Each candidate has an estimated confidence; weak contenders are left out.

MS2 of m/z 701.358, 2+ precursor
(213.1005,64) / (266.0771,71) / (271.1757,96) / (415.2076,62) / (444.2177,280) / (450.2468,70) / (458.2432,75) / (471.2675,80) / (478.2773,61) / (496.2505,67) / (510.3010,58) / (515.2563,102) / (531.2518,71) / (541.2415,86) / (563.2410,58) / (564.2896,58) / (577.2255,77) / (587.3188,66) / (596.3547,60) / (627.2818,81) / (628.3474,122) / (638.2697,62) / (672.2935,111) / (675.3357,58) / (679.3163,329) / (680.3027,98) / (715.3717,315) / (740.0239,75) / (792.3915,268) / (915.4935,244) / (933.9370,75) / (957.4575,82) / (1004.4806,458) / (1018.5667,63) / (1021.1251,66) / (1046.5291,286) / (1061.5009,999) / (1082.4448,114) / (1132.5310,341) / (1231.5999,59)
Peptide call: GLVAGPDLDNFQR, 99%
Intensity explained: 45%; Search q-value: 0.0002; Taxon: Mus musculus; Order not shown by the fragments: G1-L2, P6-D7, F11-R13
Peak labels: 450.2468 y3, 531.2518 y9(2+), 564.2896 y4, 679.3163 y5, 792.3915 y6, 1004.4806 y8, 1061.5009 y9, 1132.5310 y10, 1231.5999 y11

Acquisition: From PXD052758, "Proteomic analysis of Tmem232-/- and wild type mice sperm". This sample is of Mus musculus origin. Recorded for this sample: material: sperm from caudal epididymis; time: 8 weeks old; multiplexed genotypes: Tmem232 knockout and wild type. Protease for the digest: trypsin. The data come from timsTOF Pro. Where isotope peaks gave a fragment's charge, it was converted to its singly charged m/z.